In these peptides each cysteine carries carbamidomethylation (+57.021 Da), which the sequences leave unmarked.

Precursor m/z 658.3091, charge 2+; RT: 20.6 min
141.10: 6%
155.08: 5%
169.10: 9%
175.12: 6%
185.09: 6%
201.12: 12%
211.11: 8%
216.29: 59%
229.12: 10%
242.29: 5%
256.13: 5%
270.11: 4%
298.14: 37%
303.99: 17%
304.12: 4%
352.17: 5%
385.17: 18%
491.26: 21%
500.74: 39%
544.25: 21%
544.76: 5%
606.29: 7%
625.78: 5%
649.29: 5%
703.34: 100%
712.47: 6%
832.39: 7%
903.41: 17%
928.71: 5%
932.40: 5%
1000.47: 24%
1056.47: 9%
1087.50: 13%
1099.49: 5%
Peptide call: EVSPAEPDSQTR
Confidence: 99%
Modified residues: none
Monoisotopic mass: 1314.6052 Da
Share of listed intensity explained: 73%
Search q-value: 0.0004
Source protein: Starch-binding domain-containing protein 1 (STBD1, E1BAJ4)
Protein's organism: Bos taurus
Observed mass: 1314.604 Da
Residues whose order the peaks leave open: E1-V2, S9-T11
Fragment assignments: internal PA-28 = 141.10; internal PA = 169.10; y1 = 175.12; internal SP = 185.09; a2 = 201.12; b2-18 = 211.11; b2 = 229.12; internal SPA = 256.13; b3-18 = 298.14; y6^2+ = 352.17; internal SPAE = 385.17; y4 = 491.26; y9^2+ = 500.74; y10^2+ = 544.25; y5 = 606.29; y6 = 703.34; y7 = 832.39; y8 = 903.41; y9 = 1000.47; y10 = 1087.50

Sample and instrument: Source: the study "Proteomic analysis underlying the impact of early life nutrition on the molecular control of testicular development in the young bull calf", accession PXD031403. The sample originates from Bos taurus. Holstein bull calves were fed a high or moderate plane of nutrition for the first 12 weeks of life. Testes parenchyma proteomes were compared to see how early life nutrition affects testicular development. Sample conditions: material: testes parenchyma. The sample was digested using trypsin. Fragmentation by HCD; spectra measured on Q Exactive.